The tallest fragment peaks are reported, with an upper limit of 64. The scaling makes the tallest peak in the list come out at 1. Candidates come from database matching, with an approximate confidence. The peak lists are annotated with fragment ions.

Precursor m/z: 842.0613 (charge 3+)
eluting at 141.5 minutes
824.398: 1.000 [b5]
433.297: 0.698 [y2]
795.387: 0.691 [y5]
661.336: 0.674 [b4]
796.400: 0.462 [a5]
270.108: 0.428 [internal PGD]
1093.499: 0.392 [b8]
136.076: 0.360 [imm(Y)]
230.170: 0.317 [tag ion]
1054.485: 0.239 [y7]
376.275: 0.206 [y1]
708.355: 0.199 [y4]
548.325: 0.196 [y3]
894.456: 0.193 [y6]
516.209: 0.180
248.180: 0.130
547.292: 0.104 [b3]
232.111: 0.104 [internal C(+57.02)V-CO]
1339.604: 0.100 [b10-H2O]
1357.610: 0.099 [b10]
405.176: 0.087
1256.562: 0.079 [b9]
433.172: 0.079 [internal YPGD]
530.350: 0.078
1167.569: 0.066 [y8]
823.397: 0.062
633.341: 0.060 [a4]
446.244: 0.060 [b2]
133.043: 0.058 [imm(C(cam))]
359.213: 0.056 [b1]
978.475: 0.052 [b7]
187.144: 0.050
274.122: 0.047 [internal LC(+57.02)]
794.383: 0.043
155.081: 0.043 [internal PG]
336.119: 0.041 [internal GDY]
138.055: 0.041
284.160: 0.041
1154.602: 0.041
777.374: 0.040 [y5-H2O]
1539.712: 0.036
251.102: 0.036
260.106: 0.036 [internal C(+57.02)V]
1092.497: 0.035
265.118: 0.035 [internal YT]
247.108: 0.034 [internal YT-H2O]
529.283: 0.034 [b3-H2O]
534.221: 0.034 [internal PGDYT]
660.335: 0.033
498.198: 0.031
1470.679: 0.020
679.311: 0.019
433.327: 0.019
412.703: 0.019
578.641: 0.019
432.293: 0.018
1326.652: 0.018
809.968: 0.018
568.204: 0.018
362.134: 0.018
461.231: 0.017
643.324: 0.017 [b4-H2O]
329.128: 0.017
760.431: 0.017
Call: (+229.16)-ESTNYPGDYTLC(+57.02)VSC(+57.02)DGK(+229.16), 0.99
Modified residues: a TMT 6/10/11-plex tag on the N-terminus, carbamidomethylation on C12, carbamidomethylation on C15 and a TMT 6/10/11-plex tag on K18
Monoisotopic mass: 2523.1663 Da
Intensity explained: 86%
Cleavages seen: 16 of 17
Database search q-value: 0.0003
Protein: Tyrosine-protein kinase CSK (CSK, P41240)
Residues: 108-125

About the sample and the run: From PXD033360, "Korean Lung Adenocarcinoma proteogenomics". The biological source of the sample is Homo sapiens. Conditions of this sample: material: lung tissue; clinical group: never-smoker lung adenocarcinoma without EGFR or ALK alteration; extract: tryptic peptides, high-pH reversed-phase fraction, global proteome; fraction: 23. The protein sample was treated with trypsin for digestion. Instrument: Q Exactive; fragmentation: HCD.